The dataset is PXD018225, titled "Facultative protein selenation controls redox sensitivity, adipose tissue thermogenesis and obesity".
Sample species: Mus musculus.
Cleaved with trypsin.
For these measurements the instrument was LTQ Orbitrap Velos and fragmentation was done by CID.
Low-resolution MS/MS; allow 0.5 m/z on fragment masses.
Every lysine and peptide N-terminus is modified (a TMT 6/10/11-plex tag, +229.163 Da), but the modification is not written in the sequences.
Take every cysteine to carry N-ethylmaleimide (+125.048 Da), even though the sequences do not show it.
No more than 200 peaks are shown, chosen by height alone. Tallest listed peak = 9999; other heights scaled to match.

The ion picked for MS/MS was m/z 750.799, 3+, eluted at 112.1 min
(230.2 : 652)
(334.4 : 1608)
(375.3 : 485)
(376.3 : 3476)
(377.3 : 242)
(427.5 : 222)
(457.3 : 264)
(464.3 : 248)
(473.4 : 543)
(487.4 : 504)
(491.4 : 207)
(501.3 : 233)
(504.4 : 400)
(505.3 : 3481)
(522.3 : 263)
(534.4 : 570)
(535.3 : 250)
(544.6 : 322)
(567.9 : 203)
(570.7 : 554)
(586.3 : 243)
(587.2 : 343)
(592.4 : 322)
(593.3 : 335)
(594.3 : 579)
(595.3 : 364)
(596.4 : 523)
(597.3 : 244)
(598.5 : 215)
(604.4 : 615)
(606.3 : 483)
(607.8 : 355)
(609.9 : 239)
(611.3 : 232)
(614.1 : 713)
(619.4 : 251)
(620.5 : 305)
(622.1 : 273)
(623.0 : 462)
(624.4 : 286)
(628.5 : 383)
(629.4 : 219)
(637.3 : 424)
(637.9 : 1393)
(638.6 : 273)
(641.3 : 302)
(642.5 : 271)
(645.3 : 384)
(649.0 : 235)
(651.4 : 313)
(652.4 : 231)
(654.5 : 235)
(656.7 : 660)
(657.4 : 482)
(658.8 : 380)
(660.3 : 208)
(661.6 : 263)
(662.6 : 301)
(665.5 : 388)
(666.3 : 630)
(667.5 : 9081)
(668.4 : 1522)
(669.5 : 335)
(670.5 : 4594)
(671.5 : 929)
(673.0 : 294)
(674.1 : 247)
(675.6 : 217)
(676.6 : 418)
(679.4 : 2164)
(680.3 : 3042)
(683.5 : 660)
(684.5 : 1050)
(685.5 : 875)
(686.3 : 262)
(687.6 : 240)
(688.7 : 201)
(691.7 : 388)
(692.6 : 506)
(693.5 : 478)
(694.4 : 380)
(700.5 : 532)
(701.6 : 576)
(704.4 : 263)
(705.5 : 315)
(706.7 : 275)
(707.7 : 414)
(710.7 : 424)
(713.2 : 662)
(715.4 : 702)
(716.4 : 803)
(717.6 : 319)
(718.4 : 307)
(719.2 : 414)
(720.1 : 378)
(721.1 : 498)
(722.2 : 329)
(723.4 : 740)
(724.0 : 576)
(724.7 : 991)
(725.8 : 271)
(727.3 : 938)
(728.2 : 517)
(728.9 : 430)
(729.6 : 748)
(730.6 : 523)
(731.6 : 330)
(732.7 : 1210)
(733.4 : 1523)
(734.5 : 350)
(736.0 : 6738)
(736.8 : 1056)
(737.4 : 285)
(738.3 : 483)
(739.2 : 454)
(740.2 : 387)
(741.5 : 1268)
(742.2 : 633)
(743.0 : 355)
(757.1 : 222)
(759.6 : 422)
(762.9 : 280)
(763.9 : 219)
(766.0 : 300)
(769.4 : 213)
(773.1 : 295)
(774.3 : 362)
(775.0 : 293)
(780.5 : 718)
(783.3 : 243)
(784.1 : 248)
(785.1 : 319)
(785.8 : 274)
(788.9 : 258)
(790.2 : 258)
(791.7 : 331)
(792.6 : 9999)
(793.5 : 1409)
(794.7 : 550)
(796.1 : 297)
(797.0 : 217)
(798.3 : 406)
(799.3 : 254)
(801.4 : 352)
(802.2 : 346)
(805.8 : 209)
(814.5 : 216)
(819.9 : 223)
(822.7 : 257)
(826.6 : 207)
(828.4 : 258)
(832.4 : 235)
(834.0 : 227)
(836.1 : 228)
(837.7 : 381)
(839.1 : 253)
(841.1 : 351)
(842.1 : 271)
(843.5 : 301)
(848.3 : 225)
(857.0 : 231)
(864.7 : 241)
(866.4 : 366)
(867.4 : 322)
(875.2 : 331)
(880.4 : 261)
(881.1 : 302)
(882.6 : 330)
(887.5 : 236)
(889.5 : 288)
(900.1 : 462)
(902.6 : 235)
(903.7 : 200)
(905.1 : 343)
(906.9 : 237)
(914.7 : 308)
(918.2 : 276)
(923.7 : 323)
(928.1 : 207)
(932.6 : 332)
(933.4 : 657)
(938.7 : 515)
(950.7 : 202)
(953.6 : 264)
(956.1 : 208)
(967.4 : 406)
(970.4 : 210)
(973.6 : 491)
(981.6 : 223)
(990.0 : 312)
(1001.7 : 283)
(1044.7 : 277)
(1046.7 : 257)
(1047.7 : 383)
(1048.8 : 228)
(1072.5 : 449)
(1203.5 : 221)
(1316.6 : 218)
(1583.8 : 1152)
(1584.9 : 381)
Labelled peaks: y1+ +K = 376.3; y2+ +P = 473.4; y4+ +PP = 667.5; y4++ = 334.4; y5+ +L = 780.5; b4+ = 670.5; b10++ = 679.4; b11++ +L = 736.0; b12+ +L = 1583.8; b12++ = 792.6; y1+ iso1 = 377.3; y4+ iso1 = 668.4; b4+ iso1 = 671.5; b12+ iso1 = 1584.9
Candidates:
* LLLTSQEETILLPPPK (prob. 0.99)
Mods: only the fixed ones
Chemical formula: C99[13C]8H182N20[15N]2O29
Monoisotopic mass: 2249.3652 Da
Matched intensity: 35%
Backbone bonds with an ion: 6 of 15
From protein: Pentatricopeptide repeat-containing protein 1, mitochondrial (Ptcd1, Q8C2E4)
Protein's organism: Mus musculus